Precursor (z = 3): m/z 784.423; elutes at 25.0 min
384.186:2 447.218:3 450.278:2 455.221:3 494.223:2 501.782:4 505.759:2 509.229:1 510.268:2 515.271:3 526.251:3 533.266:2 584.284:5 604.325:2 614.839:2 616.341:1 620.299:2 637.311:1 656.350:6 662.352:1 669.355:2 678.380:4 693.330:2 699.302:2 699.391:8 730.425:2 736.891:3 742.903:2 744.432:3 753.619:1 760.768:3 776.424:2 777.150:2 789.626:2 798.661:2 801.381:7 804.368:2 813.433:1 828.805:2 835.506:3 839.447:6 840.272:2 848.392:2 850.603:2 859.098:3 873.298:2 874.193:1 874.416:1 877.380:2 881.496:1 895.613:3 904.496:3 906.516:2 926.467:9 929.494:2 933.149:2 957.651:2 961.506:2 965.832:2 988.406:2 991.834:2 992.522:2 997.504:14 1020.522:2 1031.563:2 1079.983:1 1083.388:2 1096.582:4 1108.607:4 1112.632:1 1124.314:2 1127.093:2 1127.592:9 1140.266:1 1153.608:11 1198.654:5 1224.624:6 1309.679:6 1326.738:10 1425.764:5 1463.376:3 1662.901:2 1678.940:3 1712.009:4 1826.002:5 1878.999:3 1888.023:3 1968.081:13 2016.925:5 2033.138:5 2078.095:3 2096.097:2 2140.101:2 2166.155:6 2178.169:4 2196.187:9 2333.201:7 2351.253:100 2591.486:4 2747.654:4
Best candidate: PSAQAAFQKVVAGVASALAHKYH [0.99]
Mods: none | Chemical formula: C107H167N31O29 | Explained intensity: 59% | Bond coverage: 18 of 22 | Neutral mass: 2350.247 Da | Order not fixed by the main ion series: P1-A3, A17-A19
Peaks accounted for: y3 447.218 | y4 584.284 | y7 839.447 | y8 926.467 | y9 997.504 | y10 1096.582 | y11 1153.608 | y12 1224.624 | y13^2 662.352 | y16 1678.940 | y17 1826.002 | y19 1968.081 | y20 2096.097 | b4 384.186 | b5 455.221 | b6 526.251 | b8 801.381 | b9 929.494 | b11 1127.592 | b12 1198.654 | b15 1425.764 | b21 2033.138 | b22 2196.187 | y12-NH3^2 604.325 | y17-H2O^2 904.496 | y18-H2O 1878.999 | y20-H2O 2078.095 | b6-NH3 509.229 | b10-H2O^2 505.759 | b14-NH3^2 669.355 | b20-NH3 1888.023 | b22-H2O 2178.169 | precursor 2351.253 | internal-LAHK 450.278

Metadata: The sample originates from Rattus norvegicus. Sample conditions: material: striatal slice releasate; extract: C18 microbead capture. No protease digestion was performed before the peptides were measured. MS/MS acquired on timsTOF Pro 2.